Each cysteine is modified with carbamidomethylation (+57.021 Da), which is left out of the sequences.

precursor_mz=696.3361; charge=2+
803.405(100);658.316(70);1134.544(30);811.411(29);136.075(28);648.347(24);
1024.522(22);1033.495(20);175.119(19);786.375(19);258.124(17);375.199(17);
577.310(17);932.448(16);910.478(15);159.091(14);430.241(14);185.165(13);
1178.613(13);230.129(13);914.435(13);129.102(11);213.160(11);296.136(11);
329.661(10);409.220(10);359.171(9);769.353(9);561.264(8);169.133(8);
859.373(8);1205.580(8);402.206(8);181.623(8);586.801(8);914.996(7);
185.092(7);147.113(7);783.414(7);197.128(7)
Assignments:
159.091 → imm. W
175.119 → y1
230.129 → a2
258.124 → b2
359.171 → b3
402.206 → y7^2+
430.241 → y4
577.310 → y5
786.375 → y7-17
803.405 → y7
914.435 → y8-18
932.448 → y8
1033.495 → y9
1134.544 → y10
1205.580 → y11
Proposed peptide: WATTEPEFPASR
Confidence: high, 99%
Chemical formula: C63H90N16O20; Matched intensity: 46%; Taxon: Cricetulus griseus; Residues whose order the peaks leave open: P6-E7, P9-S11
Probably co-isolated: RSLGYAYVNFQQPADAER, 3+, precursor 695.68. Ions: y3 375.199, y5 561.264, b6 648.347, y6 658.316, b7 811.411, b8 910.478, b9 1024.522

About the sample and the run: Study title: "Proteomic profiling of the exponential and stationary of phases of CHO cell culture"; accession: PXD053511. The sample derives from Cricetulus griseus. A non-antibody-producing CHO-K1GS cell line was grown in shake flasks to compare the proteome of exponential and stationary growth phases. Cells were harvested at 96 h (exponential, n = 4 flasks) and at 168 h (stationary, n = 4 flasks) after seeding. Sample conditions: strain: CHO-K1GS (non-antibody producing); material: cell pellet; medium: CD FortiCHO with 4 mM L-glutamine; treatment: cycloheximide before harvest; dose: 100 µg/ml for 5 min; time: 96 h (exponential phase). Proteins were subjected to digestion with trypsin. The peptide ions were fragmented by HCD; the mass spectrometer was Orbitrap Eclipse.